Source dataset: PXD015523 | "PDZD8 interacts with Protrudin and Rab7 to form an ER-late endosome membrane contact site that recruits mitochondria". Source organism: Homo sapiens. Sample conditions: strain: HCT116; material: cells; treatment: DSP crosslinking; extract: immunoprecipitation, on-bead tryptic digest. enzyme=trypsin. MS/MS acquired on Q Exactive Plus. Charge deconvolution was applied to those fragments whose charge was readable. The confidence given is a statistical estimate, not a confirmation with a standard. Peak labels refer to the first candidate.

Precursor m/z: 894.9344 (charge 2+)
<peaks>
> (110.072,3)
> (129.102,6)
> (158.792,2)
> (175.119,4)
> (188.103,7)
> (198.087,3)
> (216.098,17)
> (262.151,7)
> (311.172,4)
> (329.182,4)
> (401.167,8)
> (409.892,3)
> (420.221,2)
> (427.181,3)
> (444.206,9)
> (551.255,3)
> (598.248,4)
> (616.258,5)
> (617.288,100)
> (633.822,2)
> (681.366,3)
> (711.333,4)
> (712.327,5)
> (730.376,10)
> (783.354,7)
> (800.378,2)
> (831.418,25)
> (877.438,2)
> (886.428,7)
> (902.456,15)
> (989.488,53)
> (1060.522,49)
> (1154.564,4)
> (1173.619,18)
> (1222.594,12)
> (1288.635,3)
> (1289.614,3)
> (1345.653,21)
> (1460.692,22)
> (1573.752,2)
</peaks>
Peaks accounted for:
m/z 175.119: y1
m/z 188.103: a2
m/z 198.087: b2-H2O
m/z 216.098: b2
m/z 262.151: y2
m/z 311.172: b3-H2O
m/z 329.182: b3
m/z 401.167: internal LN[+0.9840]GD
m/z 427.181: b4-NH3
m/z 444.206: b4
m/z 598.248: b6-H2O
m/z 616.258: b6
m/z 617.288: y5
m/z 711.333: b7-H2O
m/z 730.376: y6
m/z 783.354: b8-NH3
m/z 800.378: b8
m/z 831.418: y7
m/z 886.428: prec-NH3 2+
m/z 902.456: y8
m/z 989.488: y9
m/z 1060.522: y10
m/z 1154.564: b12-H2O
m/z 1173.619: y11
m/z 1288.635: y12
m/z 1345.653: y13
m/z 1460.692: y14
m/z 1573.752: y15
Match: NTLN[+0.9840]GDLASATIPEESR - 0.99
Modified residues: deamidation on N4 | Molecular formula: C73H121N21O31 | Calculated mass: 1787.8537 Da | Precursor error: +0.3 ppm | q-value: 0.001 | Taxon: Homo sapiens | Neutral mass: 1787.854 Da